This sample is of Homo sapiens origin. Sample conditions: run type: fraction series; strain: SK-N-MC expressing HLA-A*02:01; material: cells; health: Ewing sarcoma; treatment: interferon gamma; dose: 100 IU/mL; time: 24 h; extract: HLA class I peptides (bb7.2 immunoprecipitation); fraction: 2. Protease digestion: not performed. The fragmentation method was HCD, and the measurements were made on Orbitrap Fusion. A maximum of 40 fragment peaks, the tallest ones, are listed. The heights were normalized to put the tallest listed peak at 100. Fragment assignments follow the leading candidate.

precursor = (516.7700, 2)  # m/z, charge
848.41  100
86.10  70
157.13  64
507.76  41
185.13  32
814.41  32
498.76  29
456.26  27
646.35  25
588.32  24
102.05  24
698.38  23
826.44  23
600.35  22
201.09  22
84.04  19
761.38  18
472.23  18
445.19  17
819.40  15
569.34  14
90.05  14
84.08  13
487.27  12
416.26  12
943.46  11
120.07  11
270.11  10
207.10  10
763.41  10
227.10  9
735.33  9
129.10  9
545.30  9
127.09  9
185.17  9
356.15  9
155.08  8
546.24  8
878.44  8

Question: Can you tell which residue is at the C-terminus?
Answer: It is leucine or isoleucine (L/I).

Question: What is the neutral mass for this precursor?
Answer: 1031.525 Da, the result of (m/z minus 1.00728) times 2.

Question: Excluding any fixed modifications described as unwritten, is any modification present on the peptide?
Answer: No.

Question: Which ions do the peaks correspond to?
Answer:
84.04 → immonium E-H2O
86.10 → immonium L/I
102.05 → immonium E
157.13 → a2
185.13 → b2
416.26 → y3
507.76 → precursor-H2O++
545.30 → y4
646.35 → y5
761.38 → y6
848.41 → y7

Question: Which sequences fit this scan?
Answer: ALSDTEQRL
Reliability: 99%
Runners-up: none